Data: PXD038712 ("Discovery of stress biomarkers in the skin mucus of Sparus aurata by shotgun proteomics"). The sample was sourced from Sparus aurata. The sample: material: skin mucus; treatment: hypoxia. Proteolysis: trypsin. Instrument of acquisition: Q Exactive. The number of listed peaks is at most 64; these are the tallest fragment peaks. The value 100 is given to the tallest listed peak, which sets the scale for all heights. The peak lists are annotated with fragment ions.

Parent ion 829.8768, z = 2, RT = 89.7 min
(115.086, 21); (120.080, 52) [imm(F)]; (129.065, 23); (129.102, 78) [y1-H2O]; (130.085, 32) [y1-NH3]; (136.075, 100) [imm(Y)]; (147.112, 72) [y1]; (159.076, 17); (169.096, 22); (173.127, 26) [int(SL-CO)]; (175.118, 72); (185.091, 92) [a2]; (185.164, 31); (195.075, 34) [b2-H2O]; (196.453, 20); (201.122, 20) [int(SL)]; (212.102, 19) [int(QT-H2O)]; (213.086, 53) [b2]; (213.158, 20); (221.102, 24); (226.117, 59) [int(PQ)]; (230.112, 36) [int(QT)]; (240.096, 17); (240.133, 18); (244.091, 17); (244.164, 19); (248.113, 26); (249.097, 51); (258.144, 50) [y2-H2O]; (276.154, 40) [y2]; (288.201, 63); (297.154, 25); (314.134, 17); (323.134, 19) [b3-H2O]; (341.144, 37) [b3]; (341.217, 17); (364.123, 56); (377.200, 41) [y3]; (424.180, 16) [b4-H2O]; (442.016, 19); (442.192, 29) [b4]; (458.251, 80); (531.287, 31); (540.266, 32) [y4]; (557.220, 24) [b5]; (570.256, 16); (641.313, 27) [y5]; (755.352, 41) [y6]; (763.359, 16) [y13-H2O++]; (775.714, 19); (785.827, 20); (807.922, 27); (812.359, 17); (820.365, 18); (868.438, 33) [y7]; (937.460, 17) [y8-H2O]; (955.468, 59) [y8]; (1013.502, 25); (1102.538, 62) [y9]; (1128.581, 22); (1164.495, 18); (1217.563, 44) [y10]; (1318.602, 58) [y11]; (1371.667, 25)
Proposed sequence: DPQTDFSLNTYTEK [secure]
PTMs: none
Monoisotopic mass: 1657.7471 Da
Precursor error: -4.9 ppm
Matched intensity: 59%
Bonds covered: 12 of 13
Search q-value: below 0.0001
Observed mass: 1657.739 Da
Residues whose order the peaks leave open: D1-P2